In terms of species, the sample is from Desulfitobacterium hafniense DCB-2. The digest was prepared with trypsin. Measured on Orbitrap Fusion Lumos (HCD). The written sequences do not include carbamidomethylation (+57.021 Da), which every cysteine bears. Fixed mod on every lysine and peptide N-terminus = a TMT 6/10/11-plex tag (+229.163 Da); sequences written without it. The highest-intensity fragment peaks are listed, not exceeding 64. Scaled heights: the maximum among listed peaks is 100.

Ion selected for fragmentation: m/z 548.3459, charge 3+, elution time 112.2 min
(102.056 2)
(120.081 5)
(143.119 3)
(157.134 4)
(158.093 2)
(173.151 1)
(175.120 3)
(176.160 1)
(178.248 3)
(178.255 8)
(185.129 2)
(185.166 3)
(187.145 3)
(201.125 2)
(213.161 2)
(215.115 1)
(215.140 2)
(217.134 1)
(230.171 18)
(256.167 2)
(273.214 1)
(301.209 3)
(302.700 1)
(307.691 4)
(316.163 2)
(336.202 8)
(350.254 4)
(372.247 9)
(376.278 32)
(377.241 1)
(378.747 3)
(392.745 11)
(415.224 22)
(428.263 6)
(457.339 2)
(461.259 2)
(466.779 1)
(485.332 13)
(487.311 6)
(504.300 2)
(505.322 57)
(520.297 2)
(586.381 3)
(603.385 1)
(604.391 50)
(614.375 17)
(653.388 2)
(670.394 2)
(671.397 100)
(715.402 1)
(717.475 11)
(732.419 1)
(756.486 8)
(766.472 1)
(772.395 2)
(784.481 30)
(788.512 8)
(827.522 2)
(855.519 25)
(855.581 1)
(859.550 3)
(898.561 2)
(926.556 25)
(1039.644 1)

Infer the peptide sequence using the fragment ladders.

The precursor has m/z 548.3459 and charge 3+, which gives a neutral mass of 1642.016 Da.

y ions in order from the C-terminus, measured from water plus a proton (19.018):
y1 376.278: +357.260 = K(+229.16)
y2 505.322: +129.044 = E
y3 604.391: +99.069 = V
y4 717.475: +113.084 = L/I
y5 788.512: +71.037 = A
y6 859.550: +71.038 = A
Whole peptide (MH+) minus the last y ion: 783.47 = an unresolved gap

Reading the b ions from the N-terminus, with a proton (1.007) as the start:
b1 301.209: +300.202 = A with the terminal +229.16
b2 372.247: +71.038 = A
b3 485.332: +113.085 = L/I
b4 614.375: +129.043 = E
b5 671.397: +57.022 = G
b6 784.481: +113.084 = L/I
b7 855.519: +71.038 = A
b8 926.556: +71.037 = A
b9 1039.644: +113.088 = L/I
Last b ion to whole peptide (MH+, less water): 585.37 = an unresolved gap

We match the spectrum to AALEGIAAIVEK, calculated mass 1642.007 Da. The ladders do not distinguish L from I.

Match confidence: high, 99%
Explained peaks: 671.397 is b_5 | 505.322 is y_2 | 604.391 is y_3 | 376.278 is y_1 | 784.481 is b_6 | 926.556 is b_8 | 855.519 is b_7 | 230.171 is whole tag | 614.375 is b_4 | 485.332 is b_3 | 717.475 is y_4 | 372.247 is b_2 | 756.486 is a_6 | 788.512 is y_5 | 487.311 is y_2-18 | 157.134 is int AL-28 | 586.381 is y_3-18 | 185.166 is int IV-28 | 301.209 is b_1 | 859.550 is y_6 | 102.056 is imm E | 185.129 is int AL | 256.167 is int IAA | 653.388 is b_5-18 | 898.561 is a_8 | 457.339 is a_3 | 827.522 is a_7 | 213.161 is int IV | 1039.644 is b_9 | 302.700 is y_3^2 | 273.214 is a_1 | 766.472 is b_6-18